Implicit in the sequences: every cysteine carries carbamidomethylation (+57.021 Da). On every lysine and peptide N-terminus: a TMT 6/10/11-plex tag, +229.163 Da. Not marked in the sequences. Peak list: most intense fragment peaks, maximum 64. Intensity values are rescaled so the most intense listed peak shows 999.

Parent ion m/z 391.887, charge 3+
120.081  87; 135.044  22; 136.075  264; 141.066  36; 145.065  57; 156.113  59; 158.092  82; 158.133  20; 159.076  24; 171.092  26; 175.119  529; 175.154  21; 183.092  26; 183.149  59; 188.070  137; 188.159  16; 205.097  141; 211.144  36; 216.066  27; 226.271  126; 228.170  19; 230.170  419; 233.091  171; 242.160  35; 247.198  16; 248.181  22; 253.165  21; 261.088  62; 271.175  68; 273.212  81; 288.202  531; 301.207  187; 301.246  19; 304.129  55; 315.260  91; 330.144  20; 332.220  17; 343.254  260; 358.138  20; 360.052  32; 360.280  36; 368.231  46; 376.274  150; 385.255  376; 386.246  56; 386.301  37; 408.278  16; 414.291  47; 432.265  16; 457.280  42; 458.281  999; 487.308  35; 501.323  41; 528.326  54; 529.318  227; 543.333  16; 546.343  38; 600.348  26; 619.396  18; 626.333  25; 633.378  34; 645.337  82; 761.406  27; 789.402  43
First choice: LDAD[-18.0106]YPLR
Match confidence: 0.90
Other candidates: none found
PTMs: dehydration on D4; Calculated monoisotopic mass: 1172.6393 Da; Matched intensity: 69%; Bonds covered: 7 of 7; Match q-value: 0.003; Protein: Density-regulated protein (DENR, O43583); Residues: 23-30; Precursor neutral mass: 1172.639 Da; Order taken from the database: none
Fragment matches:
- y1, 175.119
- y2, 288.202
- y3, 385.255
- y5, 645.337
- b1, 343.254
- b2, 458.281
- b3, 529.318
- b4, 626.333
- b5, 789.402
- y1-NH3, 158.092
- y2-NH3, 271.175
- y3-NH3, 368.231
- a1, 315.260
- a3, 501.323
- a5, 761.406
- internal-PL-CO, 183.149
- internal-PL, 211.144
- internal-D[-18.0106]Y-CO, 233.091
- internal-D[-18.0106]Y, 261.088
- internal-D[-18.0106]YP, 358.138
- imm. Y, 136.075
- whole tag, 230.170

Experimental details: The sample analysed here came from Homo sapiens. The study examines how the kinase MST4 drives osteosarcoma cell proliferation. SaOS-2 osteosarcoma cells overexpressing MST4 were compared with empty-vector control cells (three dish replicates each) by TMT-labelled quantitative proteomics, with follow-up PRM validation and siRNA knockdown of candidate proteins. The sample: strain: SaOS-2; material: osteosarcoma cells; tmt mix: MST4 overexpression and empty vector control, three replicates each. Peptides were produced with trypsin as the protease. Precursors were fragmented using HCD; instrument: Orbitrap Fusion.